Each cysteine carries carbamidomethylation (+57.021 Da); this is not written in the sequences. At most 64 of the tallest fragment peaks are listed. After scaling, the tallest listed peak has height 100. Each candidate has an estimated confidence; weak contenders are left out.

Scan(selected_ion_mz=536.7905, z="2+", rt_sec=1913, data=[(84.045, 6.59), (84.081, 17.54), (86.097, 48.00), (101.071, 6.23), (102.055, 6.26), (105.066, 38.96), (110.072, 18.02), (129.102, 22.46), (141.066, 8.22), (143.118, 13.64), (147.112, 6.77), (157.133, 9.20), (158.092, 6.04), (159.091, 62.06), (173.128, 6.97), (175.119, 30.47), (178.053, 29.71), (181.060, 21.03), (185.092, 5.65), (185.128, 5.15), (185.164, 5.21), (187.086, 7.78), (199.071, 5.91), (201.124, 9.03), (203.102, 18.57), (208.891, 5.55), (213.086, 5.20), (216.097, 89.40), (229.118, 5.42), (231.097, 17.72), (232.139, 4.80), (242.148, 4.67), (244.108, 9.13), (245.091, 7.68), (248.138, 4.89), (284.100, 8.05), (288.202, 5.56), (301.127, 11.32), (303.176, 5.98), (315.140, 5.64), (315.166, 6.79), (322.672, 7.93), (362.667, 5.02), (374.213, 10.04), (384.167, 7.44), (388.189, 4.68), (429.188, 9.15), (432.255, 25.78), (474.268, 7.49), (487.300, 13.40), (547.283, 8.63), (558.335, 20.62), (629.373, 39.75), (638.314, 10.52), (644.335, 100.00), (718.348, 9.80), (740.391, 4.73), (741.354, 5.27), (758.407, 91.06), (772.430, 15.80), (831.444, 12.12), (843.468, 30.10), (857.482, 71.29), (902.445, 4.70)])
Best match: SQVEAALAGAR, 0.99
Modifications: none
Formula: C44H77N15O16
Calculated mass: 1071.5673 Da
Cleavages seen: 8 of 10
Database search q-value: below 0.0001
Protein match: Glycosyl hydrolase (RAM_15145, A0A9R0NVP6)
Protein positions: 280-290
Taxon: Amycolatopsis mediterranei
Marked peaks: [(84.045, "immonium E-18"), (86.097, "immonium L/I"), (101.071, "immonium Q"), (102.055, "immonium E"), (158.092, "y1-17"), (175.119, "y1"), (199.071, "b2-17"), (216.097, "b2"), (242.148, "int LAG"), (303.176, "y3"), (315.166, "b3"), (374.213, "y4"), (487.300, "y5"), (558.335, "y6"), (629.373, "y7"), (758.407, "y8"), (857.482, "y9")]

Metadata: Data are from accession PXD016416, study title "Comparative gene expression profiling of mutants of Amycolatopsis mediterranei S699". The analysed material came from Amycolatopsis mediterranei S699. Conditions of this sample: material: cells. Proteins were cut into peptides with trypsin. The instrument was Q Exactive.